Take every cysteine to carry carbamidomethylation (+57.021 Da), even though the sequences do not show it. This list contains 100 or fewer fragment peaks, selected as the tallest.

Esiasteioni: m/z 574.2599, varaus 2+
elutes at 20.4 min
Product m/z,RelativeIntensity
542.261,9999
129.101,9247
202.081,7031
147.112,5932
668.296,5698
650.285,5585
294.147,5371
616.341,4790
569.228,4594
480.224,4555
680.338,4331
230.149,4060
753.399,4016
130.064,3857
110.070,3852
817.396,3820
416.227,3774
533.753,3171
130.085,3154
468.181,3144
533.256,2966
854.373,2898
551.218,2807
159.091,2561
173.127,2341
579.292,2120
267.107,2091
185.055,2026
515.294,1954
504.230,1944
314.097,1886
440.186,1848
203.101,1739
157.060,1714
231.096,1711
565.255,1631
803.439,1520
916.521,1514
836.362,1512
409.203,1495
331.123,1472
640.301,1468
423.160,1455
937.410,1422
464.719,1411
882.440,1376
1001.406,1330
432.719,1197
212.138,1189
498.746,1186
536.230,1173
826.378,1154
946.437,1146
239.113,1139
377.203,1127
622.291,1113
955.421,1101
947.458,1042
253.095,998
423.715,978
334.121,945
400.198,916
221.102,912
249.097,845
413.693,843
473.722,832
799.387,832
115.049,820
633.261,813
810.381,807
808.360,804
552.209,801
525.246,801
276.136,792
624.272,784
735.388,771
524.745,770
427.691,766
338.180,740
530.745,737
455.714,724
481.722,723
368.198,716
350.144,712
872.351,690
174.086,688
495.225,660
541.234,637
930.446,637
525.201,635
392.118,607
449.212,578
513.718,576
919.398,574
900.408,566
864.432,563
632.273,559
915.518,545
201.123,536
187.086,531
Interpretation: SNEHTVWM[+15.9949]K [99%]
Modified residues: oxidation on M8 | Chemical formula: C49H74N14O16S | Intensity explained: 75% | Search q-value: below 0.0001 | From protein: DUF3347 domain-containing protein (Fjoh_0189, A5FNI9) | Species: Flavobacterium johnsoniae | Residues the ladder does not order: none
Assignments: 542.26 [p-64^2] | 129.10 [y1-18] | 202.08 [b2] | 147.11 [y1] | 668.30 [b6] | 650.29 [b6-18] | 294.15 [y2] | 616.34 [y5-64] | 569.23 [b5] | 480.22 [y3] | 680.34 [y5] | 230.15 [y2-64] | 753.40 [y6-64] | 110.07 [imm(H)] | 817.40 [y6] | 416.23 [y3-64] | 130.09 [y1-17] | 468.18 [b4] | 854.37 [b7] | 551.22 [b5-18] | 159.09 [imm(W)] | 173.13 [int(TV-28)] | 579.29 [y4] | 267.11 [int(EH)] | 185.06 [b2-17] | 515.29 [y4-64] | 314.10 [b3-17] | 440.19 [a4] | 565.26 [p-18^2] | 836.36 [b7-18] | 409.20 [y6^2] | 331.12 [b3] | 640.30 [a6] | 937.41 [b8-64] | 464.72 [y7-18^2] | 882.44 [y7-64] | 1001.41 [b8] | 498.75 [y8-64^2] | 826.38 [a7] | 946.44 [y7] | 239.11 [int(HT)] | 377.20 [y6-64^2] | 334.12 [int(WM[+15.9949])] | 400.20 [y6-18^2] | 221.10 [int(HT-18)] | 249.10 [int(EH-18)] | 473.72 [y7^2] | 799.39 [y6-18] | 276.14 [y2-18] | 427.69 [b7^2] | 338.18 [int(HTV)] | 530.75 [y8^2] | 174.09 [a2] | 541.23 [a5] | 201.12 [int(TV)]

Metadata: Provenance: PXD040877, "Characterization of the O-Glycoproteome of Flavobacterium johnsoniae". The material is from Flavobacterium johnsoniae UW101. Sample conditions: strain: UW101; material: soluble fraction; extract: SDS-PAGE gel bands, trypsin digest. The digest was prepared with trypsin. The spectra were recorded on Orbitrap Fusion Lumos.